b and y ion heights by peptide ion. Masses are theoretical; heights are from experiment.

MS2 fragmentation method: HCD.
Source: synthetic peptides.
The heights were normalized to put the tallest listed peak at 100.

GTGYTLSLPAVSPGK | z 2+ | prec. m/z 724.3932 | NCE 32
147.113/3 "y(1)"
159.076/5 "b(2)"
204.134/7 "y(2)"
216.098/2 "b(3)"
301.187/59 "y(3)"
379.161/4 "b(4)"
388.219/55 "y(4)"
480.209/5 "b(5)"
487.287/10 "y(5)"
558.325/2 "y(6)"
593.293/4 "b(6)"
655.377/100 "y(7)"
768.461/23 "y(8)"
793.409/3 "b(8)"
855.493/62 "y(9)"
968.578/34 "y(10)"
1069.625/41 "y(11)"
1232.688/2 "y(12)"
1289.710/3 "y(13)"

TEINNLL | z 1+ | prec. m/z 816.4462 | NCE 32
132.102/5 "y(1)"
231.098/100 "b(2)"
245.186/9 "y(2)"
344.182/28 "b(3)"
359.229/6 "y(3)"
458.225/30 "b(4)"
572.267/37 "b(5)"
685.352/46 "b(6)"

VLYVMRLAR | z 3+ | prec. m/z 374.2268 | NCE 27
175.119/5 "y(1)"
213.160/4 "b(2)"
323.694/2 "y(5)++"
359.240/1 "y(3)"
373.229/7 "y(6)++"
454.760/100 "y(7)++"
511.302/55 "y(8)++"

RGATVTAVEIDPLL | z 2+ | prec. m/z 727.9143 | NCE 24
132.102/2 "y(1)"
245.186/4 "y(2)"
329.188/1 "b(7)++"
342.239/83 "y(3)"
378.722/5 "b(8)++"
443.243/10 "b(9)++"
457.266/22 "y(4)"
485.283/3 "b(5)"
499.785/6 "b(10)++"
557.299/13 "b(11)++"
570.350/3 "y(5)"
586.331/3 "b(6)"
605.825/61 "b(12)++"
657.368/8 "b(7)"
662.367/7 "b(13)++"
699.392/7 "y(6)"
756.436/25 "b(8)"
798.461/1 "y(7)"
885.479/18 "b(9)"
970.546/2 "y(9)"
998.563/29 "b(10)"
1113.590/100 "b(11)"
1323.727/2 "b(13)"

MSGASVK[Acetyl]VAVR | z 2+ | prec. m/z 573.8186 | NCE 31
175.119/19 "y(1)"
219.080/27 "b(2)"
274.187/11 "y(2)"
276.101/26 "b(3)"
307.703/2 "y(5)++"
345.224/27 "y(3)"
347.138/7 "b(4)"
400.753/6 "y(7)++"
444.293/33 "y(4)"
614.398/78 "y(5)"
713.467/42 "y(6)"
800.499/100 "y(7)"
871.536/20 "y(8)"
928.557/80 "y(9)"
1015.589/76 "y(10)"

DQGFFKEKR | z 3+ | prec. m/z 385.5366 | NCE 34
175.119/61 "y(1)"
216.632/2 "y(3)++"
244.093/23 "b(2)"
280.679/27 "y(4)++"
301.114/3 "b(3)"
303.214/62 "y(2)"
354.214/99 "y(5)++"
427.748/33 "y(6)++"
432.257/73 "y(3)"
456.259/100 "y(7)++"
520.288/7 "y(8)++"
560.352/60 "y(4)"
707.420/42 "y(5)"
854.488/2 "y(6)"

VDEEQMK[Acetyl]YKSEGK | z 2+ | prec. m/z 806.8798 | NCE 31
147.113/6 "y(1)"
204.134/71 "y(2)"
215.103/67 "b(2)"
333.177/7 "y(3)"
344.145/36 "b(3)"
420.209/79 "y(4)"
473.188/10 "b(4)"
548.304/68 "y(5)"
570.790/11 "y(9)++"
601.246/28 "b(5)"
635.311/35 "y(10)++"
699.832/56 "y(11)++"
711.367/100 "y(6)"
732.287/12 "b(6)"
757.346/62 "y(12)++"
881.473/79 "y(7)"
902.392/9 "b(7)"
1012.513/88 "y(8)"
1140.572/36 "y(9)"
1269.614/13 "y(10)"
1409.625/11 "b(11)"

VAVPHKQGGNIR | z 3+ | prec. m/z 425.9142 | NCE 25
171.113/21 "b(2)"
270.181/3 "b(3)"
386.725/3 "y(7)++"
455.254/20 "y(8)++"
494.770/3 "b(10)++"
503.781/100 "y(9)++"
516.289/4 "y(5)"
553.315/28 "y(10)++"
588.833/36 "y(11)++"
644.347/7 "y(6)"
772.442/9 "y(7)"
909.501/2 "y(8)"
1006.554/1 "y(9)"

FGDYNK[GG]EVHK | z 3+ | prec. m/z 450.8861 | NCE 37
147.113/59 "y(1)"
205.097/20 "b(2)"
284.172/100 "y(2)"
320.124/29 "b(3)"
377.714/5 "y(5)++"
383.240/39 "y(3)"
434.735/8 "y(6)++"
512.283/47 "y(4)"
516.267/7 "y(7)++"
573.781/13 "y(8)++"
754.421/42 "y(5)"
868.464/34 "y(6)"
1031.527/7 "y(7)"

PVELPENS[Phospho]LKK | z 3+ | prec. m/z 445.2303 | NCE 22
147.113/29 "y(1)"
197.128/47 "b(2)"
275.208/6 "y(2)"
326.171/34 "b(3)"
335.170/6 "y(5)++"
439.255/100 "b(4)"
448.218/61 "y(7)++"
504.760/10 "y(8)++"
536.308/7 "b(5)"
555.290/23 "y(4)"
569.281/23 "y(9)++"
618.815/19 "y(10)++"
665.350/20 "b(6)"
669.333/15 "y(5)"
895.428/23 "y(7)"

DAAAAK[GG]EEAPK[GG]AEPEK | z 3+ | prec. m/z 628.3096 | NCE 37
147.113/16 "y(1)"
187.071/100 "b(2)"
258.108/55 "b(3)"
276.155/7 "y(2)"
329.146/14 "b(4)"
373.208/67 "y(3)"
400.183/6 "b(5)"
456.743/43 "y(7)++"
492.261/5 "y(8)++"
502.251/10 "y(4)"
573.288/25 "y(5)"
642.321/2 "b(6)"
742.373/8 "y(11)++"
777.892/4 "y(12)++"
813.410/2 "y(13)++"
815.426/9 "y(6)"
848.929/2 "y(14)++"
900.406/1 "b(8)"
912.479/62 "y(7)"
983.516/22 "y(8)"
1112.558/17 "y(9)"
1241.601/19 "y(10)"

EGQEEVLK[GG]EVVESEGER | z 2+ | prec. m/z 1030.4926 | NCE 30
175.119/11 "y(1)"
315.130/15 "b(3)"
361.183/20 "y(3)"
444.173/12 "b(4)"
490.226/9 "y(4)"
573.215/25 "b(5)"
577.258/45 "y(5)"
638.312/7 "y(10)++"
672.284/25 "b(6)"
694.854/6 "y(11)++"
706.300/60 "y(6)"
744.389/4 "y(12)++"
785.368/17 "b(7)"
805.369/61 "y(7)"
808.910/4 "y(13)++"
873.431/7 "y(14)++"
904.437/55 "y(8)"
937.461/3 "y(15)++"
965.971/4 "y(16)++"
1027.505/16 "b(8)"
1033.480/100 "y(9)"
1156.548/9 "b(9)"
1255.616/7 "b(10)"
1275.618/77 "y(10)"
1354.685/4 "b(11)"
1388.702/72 "y(11)"
1487.770/25 "y(12)"
1616.813/12 "y(13)"
1745.855/5 "y(14)"